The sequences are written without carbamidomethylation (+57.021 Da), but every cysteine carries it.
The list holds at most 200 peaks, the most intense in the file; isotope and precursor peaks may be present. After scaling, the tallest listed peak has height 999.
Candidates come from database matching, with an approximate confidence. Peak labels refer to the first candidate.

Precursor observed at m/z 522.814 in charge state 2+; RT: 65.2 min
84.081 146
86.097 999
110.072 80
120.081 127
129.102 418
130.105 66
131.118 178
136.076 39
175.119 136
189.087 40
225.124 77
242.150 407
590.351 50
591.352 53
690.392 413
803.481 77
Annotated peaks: y1 +R at 175.119 | y6 at 690.392 | y7 +L at 803.481 | b2 +LQ at 242.150 | b2-NH3 at 225.124 | imm(L/I) at 86.097 | imm(Y) at 136.076
Candidate sequences:
- LQLPAALYR - highly likely
Elemental formula: C49H81N13O12
Bond coverage: 3 of 8
Stretches of unproven order: L1-Q2, P4-Y8

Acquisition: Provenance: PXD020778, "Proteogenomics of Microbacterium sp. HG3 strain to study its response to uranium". Sampled organism(s): Microbacterium sp. Conditions of this sample: strain: HG3. Digestion enzyme: trypsin. The measurements were made on Q Exactive HF.